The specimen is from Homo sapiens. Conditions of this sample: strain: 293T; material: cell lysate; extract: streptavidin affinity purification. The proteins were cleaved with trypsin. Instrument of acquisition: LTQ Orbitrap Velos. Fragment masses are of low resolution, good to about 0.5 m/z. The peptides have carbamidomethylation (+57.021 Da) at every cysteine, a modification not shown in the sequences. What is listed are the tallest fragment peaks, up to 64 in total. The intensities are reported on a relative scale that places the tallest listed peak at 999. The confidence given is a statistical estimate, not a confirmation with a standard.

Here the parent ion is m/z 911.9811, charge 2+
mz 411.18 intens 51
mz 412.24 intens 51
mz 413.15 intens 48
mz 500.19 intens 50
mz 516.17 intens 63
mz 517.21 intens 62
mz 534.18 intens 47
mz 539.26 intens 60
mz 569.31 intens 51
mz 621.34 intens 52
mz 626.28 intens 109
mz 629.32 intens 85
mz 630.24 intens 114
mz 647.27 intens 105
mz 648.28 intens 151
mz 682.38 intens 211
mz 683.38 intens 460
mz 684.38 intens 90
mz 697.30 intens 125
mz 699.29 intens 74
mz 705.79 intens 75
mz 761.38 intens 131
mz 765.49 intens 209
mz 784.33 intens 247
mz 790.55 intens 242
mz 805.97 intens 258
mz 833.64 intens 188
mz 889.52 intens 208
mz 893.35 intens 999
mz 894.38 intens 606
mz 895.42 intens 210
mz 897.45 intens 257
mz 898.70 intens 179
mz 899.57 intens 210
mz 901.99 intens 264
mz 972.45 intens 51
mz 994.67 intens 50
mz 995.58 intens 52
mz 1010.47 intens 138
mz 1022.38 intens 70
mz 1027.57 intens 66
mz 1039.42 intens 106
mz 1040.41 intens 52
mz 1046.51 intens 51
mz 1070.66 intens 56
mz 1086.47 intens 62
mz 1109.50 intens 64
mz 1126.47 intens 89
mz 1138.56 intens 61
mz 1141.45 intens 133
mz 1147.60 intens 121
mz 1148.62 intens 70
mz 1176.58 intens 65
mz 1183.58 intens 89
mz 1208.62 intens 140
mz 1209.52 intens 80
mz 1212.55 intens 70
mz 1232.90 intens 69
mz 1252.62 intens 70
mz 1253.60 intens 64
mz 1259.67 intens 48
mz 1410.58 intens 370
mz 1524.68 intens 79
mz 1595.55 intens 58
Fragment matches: 539.26 y4; 626.28 y5; 697.30 y6; 784.33 y7; 897.45 y8; 1010.47 y9; 1141.45 y10; 1212.55 y11; 1410.58 y13; 705.79 y13++; 1524.68 y14; 413.15 b4; 682.38 b7; 1039.42 b10; 1126.47 b11; 648.28 y12-H2O++; 1022.38 b10-NH3; 1109.50 b11-NH3; 1040.41 b10 M+1
Best match: NIANPTAMLLSASNMLR[Label:13C(6)]
ID confidence: confident
Chemical formula: C70[13C]6H133N23O24S2 | Cleavages seen: 10 of 16 | Source protein: Isocitrate dehydrogenase [NAD] subunit beta, mitochondrial (IDH3B, O43837) | Location: 318-334 | Order taken from the database: N1-A3, P5-T6, N14-R17